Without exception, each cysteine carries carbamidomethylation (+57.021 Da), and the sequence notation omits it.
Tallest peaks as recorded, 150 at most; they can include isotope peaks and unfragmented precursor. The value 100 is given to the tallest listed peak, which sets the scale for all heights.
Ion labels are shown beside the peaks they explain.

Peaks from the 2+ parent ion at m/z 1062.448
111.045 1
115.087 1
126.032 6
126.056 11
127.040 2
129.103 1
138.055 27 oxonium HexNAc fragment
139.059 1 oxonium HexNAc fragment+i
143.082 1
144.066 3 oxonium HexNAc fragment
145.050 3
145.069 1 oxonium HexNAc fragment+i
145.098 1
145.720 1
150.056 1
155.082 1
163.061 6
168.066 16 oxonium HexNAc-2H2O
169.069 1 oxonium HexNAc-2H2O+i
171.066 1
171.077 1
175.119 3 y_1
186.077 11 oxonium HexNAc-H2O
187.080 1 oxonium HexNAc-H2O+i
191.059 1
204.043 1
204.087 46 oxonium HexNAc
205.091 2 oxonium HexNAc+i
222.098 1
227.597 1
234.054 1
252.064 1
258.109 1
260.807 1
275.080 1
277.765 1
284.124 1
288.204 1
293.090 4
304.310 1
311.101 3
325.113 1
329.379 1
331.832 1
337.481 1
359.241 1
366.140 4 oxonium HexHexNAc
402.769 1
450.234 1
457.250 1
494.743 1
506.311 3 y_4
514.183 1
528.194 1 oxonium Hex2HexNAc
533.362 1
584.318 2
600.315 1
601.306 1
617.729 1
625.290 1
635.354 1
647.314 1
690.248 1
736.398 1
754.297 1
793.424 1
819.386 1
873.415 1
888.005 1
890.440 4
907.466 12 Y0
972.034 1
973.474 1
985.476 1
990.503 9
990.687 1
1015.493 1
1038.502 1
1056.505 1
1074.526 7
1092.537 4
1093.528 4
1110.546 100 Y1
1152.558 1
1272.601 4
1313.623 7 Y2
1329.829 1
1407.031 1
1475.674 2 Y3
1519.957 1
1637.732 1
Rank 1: N[+1216.4229]GTEFAIR
Conf.: 90%
PTMs: an N-glycan of composition HexNAc2Hex5 on N1
Formula: C85H138N14O48
Bond coverage: 2 of 7
Protein match: Peptidase A1 domain-containing protein (A0A913X5Z5)
Taxon: Exaiptasia diaphana
Observed mass: 2122.881 Da
Order not shown by the fragments: N1-E4, F5-I7

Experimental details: The specimen is from Exaiptasia diaphana. Phosphoproteomics of the sea anemone Aiptasia comparing aposymbiotic (symbiont-free) and symbiotic anemones. Conditions of this sample: material: whole anemones; extract: TiO2 phosphopeptide enrichment after high pH fractionation. The protease used was trypsin. Note that fragments of known charge are reported as if singly charged.